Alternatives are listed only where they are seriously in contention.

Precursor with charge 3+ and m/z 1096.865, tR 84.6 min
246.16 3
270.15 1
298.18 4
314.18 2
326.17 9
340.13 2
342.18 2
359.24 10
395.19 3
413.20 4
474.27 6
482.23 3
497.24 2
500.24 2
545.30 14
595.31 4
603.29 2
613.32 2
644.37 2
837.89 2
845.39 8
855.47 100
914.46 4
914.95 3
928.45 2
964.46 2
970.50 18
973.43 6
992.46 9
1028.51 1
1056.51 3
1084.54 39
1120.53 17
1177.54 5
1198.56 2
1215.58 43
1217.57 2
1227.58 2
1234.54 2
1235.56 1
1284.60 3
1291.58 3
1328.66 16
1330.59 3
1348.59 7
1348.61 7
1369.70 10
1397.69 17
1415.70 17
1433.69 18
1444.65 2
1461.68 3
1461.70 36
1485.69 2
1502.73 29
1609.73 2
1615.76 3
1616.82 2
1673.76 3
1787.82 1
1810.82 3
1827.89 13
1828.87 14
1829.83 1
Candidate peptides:
* LRDM(ox)ANQFQGGGGLPDISSLMNDPNVADLAR | 99%
Modifications: oxidation on M4 | Matched intensity: 84% | Bonds covered: 21 of 30 | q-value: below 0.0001 | Protein: SGTA homodimerisation domain-containing protein (SMACR_03770, A0A8S8ZHQ7) | Location: 355-385 | Neutral mass: 3287.573 Da | Stretches of unproven order: L1-A5, N6-Q7, P15-D16, P24-N25, A30-R31
Identified fragments:
246.16  y2
326.17  internal LPD
359.24  y3
413.20  internal PDIS
474.27  y4
497.24  internal PNVAD
500.24  internal PDISS
545.30  y5
603.29  b5
613.32  internal PDISSL
644.37  y6
845.39  b7
855.47  y8
914.46  y17^2
928.45  b18-H2O^2
970.50  y9
992.46  b8
1028.51  b20-H2O^2
1084.54  y10
1120.53  b9
1177.54  b10
1198.56  y11-NH3
1215.58  y11
1217.57  b23^2
1227.58  b12-CH4SO
1291.58  b12
1328.66  y12
1330.59  b13-H2O
1348.61  b13
1397.69  y13-H2O
1415.70  y13
1433.69  a14
1444.65  b14-NH3
1461.70  b14
1485.69  y14-NH3
1502.73  y14
1673.76  b16
1827.89  y17

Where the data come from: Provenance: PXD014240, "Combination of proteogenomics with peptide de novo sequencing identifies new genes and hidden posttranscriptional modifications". The sample comes from Sordaria macrospora. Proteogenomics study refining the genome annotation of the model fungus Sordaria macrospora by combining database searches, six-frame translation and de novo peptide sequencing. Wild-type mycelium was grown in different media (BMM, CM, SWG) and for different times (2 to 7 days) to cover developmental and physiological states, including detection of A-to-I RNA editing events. Experimental condition: strain: R19027 (wild type); genotype: wild type; genome: PRJNA391581; material: mycelium; time: 7 days; medium: BMM liquid medium; method: trypsin digestion, pH 8. Protein cleavage by trypsin.